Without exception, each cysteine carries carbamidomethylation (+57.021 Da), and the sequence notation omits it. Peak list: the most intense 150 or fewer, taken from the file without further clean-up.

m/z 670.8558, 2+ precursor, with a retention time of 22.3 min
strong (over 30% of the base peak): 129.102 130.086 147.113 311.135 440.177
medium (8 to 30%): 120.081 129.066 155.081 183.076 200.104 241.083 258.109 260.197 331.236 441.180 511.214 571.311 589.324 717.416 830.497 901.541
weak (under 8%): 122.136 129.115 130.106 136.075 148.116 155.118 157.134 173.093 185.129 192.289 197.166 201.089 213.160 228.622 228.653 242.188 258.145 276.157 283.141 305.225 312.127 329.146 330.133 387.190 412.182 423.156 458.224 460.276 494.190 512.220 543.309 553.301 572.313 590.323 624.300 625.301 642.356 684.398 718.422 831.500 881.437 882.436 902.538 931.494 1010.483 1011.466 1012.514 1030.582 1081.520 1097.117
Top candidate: [-17.0265]-QAQEAIKEEALK (high)
Modifications: cyclisation to pyroglutamate on the N-terminus; Formula: C58H97N15O21; Calculated mass: 1339.6983 Da; Precursor error: -1.0 ppm; Matched intensity: 85%; Observed mass: 1339.697 Da
Fragment ions: y1-H2O at 129.10, y1 at 147.11, b3 at 311.14, y1-NH3 at 130.09, b4 at 440.18, b5 at 511.21, y6 at 717.42, y5-H2O at 571.31, y2 at 260.20, y8 at 901.54, QE internal at 258.11, y7 at 830.50, b2 at 183.08, y5 at 589.32, y3 at 331.24, a2 at 155.08, AQ internal at 200.10, b4 iso1 at 441.18, y6 iso1 at 718.42, y4 at 460.28, AI-CO internal at 157.13, y9 at 1030.58, y8 iso1 at 902.54, y1-H2O iso1 at 130.11, a3 at 283.14, b5 iso1 at 512.22, y5-H2O iso1 at 572.31, y7 iso1 at 831.50, y1 iso1 at 148.12, KE internal at 258.15, KEEA internal at 458.22, AQE internal at 329.15, b9 at 1010.48, b6 at 624.30, b8 at 881.44, b10 at 1081.52, a4 at 412.18, y2-H2O at 242.19, b4-NH3 at 423.16, EEA internal at 330.13, y5 iso1 at 590.32, b6 iso1 at 625.30, EA-CO internal at 173.09, b5-NH3 at 494.19, AI internal at 185.13, b8 iso1 at 882.44, EA internal at 201.09, KEE internal at 387.19

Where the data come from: Digested with trypsin. Setup: Q Exactive HF, HCD.